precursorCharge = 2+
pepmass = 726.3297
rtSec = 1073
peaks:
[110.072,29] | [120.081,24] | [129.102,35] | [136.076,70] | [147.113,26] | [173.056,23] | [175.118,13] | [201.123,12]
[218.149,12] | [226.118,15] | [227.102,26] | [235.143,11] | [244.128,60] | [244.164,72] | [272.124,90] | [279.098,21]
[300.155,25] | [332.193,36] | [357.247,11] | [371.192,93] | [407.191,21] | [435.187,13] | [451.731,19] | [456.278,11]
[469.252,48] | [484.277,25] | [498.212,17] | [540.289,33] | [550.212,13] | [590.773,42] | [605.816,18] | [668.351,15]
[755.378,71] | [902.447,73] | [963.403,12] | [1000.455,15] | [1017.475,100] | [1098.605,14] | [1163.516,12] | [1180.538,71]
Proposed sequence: N(+0.98)GVYDFSQAHNAK [confident]
Modifications: deamidation on N1
Error: -2.0 ppm
Bond coverage: 11 of 12
Protein match: Melanoma-associated antigen D1 (MAGED1, Q9Y5V3)
Precursor neutral mass: 1450.645 Da
Order not shown by the fragments: N1-G2
Annotation: 110.07 (immonium H), 120.08 (immonium F), 129.10 (y1-H2O), 136.08 (immonium Y), 147.11 (y1), 173.06 (b2), 201.12 (y2-NH3), 218.15 (y2), 244.13 (a3), 272.12 (b3), 279.10 (internal-YD), 332.19 (y3), 407.19 (a4), 435.19 (b4), 451.73 (y8++), 469.25 (y4), 540.29 (y5), 550.21 (b5), 590.77 (y10++), 668.35 (y6), 755.38 (y7), 902.45 (y8), 1000.46 (y9-NH3), 1017.48 (y9), 1163.52 (y10-NH3), 1180.54 (y10)

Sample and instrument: Sample organism: Homo sapiens. The sample: run type: fraction series; strain: MHCC97H; material: cells; health: hepatocellular carcinoma; method: Q Exactive, data-dependent LC-MS/MS; fraction: fraction 22. Fragmentation: HCD.